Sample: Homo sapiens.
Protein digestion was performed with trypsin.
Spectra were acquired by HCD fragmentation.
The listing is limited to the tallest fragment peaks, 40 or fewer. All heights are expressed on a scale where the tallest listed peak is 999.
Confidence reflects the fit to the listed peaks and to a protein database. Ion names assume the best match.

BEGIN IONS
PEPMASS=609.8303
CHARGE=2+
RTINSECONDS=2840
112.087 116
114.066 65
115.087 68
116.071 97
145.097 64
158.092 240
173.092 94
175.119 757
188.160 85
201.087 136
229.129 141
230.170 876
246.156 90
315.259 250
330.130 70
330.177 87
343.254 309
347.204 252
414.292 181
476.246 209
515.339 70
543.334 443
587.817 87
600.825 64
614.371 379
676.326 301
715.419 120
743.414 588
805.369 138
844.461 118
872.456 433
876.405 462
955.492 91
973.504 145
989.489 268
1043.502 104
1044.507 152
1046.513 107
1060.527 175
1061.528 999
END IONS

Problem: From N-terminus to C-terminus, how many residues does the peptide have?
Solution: The peptide is 9 residues long.

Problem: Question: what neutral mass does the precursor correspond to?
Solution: 1217.646 Da, where the mass equals 2 times (m/z − 1.00728).

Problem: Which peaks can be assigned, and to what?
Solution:
y1 +R	175.119
y2 +A	246.156
y3 +T	347.204
y4 +E	476.246
y6 +AE	676.326
y7 +E	805.369
y8 +A	876.405
b1 +(tmt)-L	343.254
b2 +A	414.292
b3 +E	543.334
b4 +A	614.371
b5 +E	743.414
b6 +E	872.456
b7 +T	973.504
y1-NH3	158.092
y2-NH3	229.129
y3-NH3	330.177
b7-H2O	955.492
a1	315.259
a3	515.339
a5	715.419
a6	844.461
p-H2O^2+	600.825
int(TA-CO)	145.097
int(TA)	173.092
int(AE)	201.087
int(EAE)	330.130
imm. R-NH3	112.087
intact tag	230.170

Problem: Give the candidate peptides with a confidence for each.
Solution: (tmt)-LAEAEETAR (0.99)

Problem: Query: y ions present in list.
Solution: y1, y2, y3, y4, y6, y7 and y8.

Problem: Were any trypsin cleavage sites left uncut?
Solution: No.

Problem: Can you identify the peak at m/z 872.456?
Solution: For m/z 872.456, the assignment is b6: the first 6 residues (LAEAEE), charge 1+.

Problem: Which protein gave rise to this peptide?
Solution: Cell cycle and apoptosis regulator protein 2 (CCAR2, Q8N163), residues 868 to 876.